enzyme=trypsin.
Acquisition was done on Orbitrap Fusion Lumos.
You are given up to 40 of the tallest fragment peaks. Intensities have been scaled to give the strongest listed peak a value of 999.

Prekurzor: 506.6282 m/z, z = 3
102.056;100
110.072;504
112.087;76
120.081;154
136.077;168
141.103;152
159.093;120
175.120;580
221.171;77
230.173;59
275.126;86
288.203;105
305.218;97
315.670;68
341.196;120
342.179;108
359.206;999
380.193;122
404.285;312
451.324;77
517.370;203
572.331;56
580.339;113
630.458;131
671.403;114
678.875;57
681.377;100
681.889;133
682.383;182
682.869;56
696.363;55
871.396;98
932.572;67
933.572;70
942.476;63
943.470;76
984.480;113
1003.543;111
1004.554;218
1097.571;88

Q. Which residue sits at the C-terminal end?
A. R, that is, arginine.

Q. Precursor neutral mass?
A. It is 1516.863 Da, since (m/z − 1.00728) × 3 gives that value.

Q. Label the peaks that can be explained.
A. 175.120: y1 +R, 359.206: y3 +PS, 315.670: y5^2 +RD, 380.193: y6^2 +E, 404.285: b1 +[TMTpro]-V, 517.370: b2 +I, 630.458: b3 +L, 580.339: b7^2, 341.196: y3-H2O, 342.179: y3-NH3, 871.396: y7-NH3, 984.480: y8-NH3, 1097.571: y9-NH3, 102.056: immonium E, 112.087: immonium R-NH3, 305.218: whole tag

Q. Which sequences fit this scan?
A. [TMTpro]-VILEERDPSR
Chance of being right: 0.99

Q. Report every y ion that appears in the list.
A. y1, y3, y5 and y6.

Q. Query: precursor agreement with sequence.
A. Compared with the calculated m/z (506.6251), the error amounts to +6.2 ppm.

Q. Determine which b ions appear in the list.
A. b1, b2, b3 and b7.